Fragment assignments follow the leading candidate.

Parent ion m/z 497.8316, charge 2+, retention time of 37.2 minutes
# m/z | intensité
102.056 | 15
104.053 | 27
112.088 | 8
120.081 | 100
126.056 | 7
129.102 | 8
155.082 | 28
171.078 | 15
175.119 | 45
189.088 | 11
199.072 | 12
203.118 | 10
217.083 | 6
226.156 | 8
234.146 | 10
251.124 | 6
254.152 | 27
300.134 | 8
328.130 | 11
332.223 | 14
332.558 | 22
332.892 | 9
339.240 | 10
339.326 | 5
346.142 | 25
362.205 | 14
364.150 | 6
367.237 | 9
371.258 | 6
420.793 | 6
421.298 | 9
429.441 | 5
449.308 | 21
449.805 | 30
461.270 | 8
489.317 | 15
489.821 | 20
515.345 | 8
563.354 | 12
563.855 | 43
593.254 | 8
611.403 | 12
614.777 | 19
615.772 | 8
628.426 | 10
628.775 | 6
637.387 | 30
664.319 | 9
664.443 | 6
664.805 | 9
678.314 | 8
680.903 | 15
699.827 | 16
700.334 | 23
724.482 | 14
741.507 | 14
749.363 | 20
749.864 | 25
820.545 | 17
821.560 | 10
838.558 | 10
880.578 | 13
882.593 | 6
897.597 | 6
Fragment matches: y1 +R (175.119); y4 +AIR (515.345); y5 +L (628.426); y6 +L (741.507); y6^2+ (371.258); y7^2+ +V (420.793); y8 +G (897.597); y8^2+ (449.308); b2 +PG (155.082); b3 +V (254.152); b4 +L (367.237); b7 +LAI (664.443); b8 +R (820.545); y5-17 (611.403); y6-17 (724.482); y8-17 (880.578); a3 (226.156); a4 (339.240); precursor-17^2+ (489.317); imm. R-17 (112.088)
Proposed peptide: PGVLLAIRR
Chance of being right: 99%
Mods: none; Formula: C45H83N15O10; Error: +3.9 ppm; Bonds covered: 7 of 8; Order not shown by the fragments: A6-I7

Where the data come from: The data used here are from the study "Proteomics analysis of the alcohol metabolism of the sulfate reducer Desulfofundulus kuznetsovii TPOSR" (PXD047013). Sample source (organism): Desulfofundulus sp. TPOSR. The sample: strain: TPOSR (DSM 110707); genome: GCF_011393055.1; material: cells; treatment: lactate (20 mM) as electron donor; time: mid-exponential phase. Proteolysis: trypsin. Instrument: Orbitrap Exploris 480; fragmentation: HCD.